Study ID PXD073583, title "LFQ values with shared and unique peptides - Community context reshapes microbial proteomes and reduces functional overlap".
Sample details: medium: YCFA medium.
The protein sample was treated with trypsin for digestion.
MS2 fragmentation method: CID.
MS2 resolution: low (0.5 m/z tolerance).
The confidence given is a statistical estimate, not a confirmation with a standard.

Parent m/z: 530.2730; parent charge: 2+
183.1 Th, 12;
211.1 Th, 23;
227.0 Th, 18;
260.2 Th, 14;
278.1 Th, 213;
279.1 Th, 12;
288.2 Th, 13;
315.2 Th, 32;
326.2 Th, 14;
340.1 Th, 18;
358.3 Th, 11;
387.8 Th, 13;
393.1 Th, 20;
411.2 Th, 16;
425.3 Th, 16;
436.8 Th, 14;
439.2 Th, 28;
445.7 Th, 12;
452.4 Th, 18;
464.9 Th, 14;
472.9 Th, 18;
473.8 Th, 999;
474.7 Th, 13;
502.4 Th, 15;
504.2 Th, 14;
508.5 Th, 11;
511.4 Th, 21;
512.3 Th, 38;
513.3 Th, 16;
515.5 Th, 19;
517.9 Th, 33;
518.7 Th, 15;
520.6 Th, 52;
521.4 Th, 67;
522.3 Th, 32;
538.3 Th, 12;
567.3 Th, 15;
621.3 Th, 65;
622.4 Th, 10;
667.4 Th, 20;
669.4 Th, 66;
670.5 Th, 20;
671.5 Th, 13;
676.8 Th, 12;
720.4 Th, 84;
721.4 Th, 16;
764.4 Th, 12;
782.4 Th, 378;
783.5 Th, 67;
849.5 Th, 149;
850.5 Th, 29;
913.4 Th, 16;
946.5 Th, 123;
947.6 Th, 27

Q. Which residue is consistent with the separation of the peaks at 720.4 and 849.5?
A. Gap of 129.1 observed, consistent with residue mass 129.0 for glutamate (E).

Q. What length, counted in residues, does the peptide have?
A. It contains 9 residues.

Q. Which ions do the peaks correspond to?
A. y2 = 278.1; y3 = 393.1; y5 = 621.3; y6 = 720.4; y7 = 849.5; y8 = 946.5; y8^2+ = 473.8; b2 = 211.1; b4 = 439.2; b6 = 667.4; b7 = 782.4; y5 iso1 = 622.4; y6 iso1 = 721.4; b7 iso1 = 783.5; y7 iso1 = 850.5; y8 iso1 = 947.6

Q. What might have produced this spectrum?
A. IPEVVEDMK - 0.99

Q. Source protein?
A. L-fucose isomerase (SAMN02745229_03250, A0A1M6BYV3, Butyrivibrio fibrisolvens), residues 218 to 226.

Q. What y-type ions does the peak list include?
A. y2, y3, y5, y6, y7 and y8.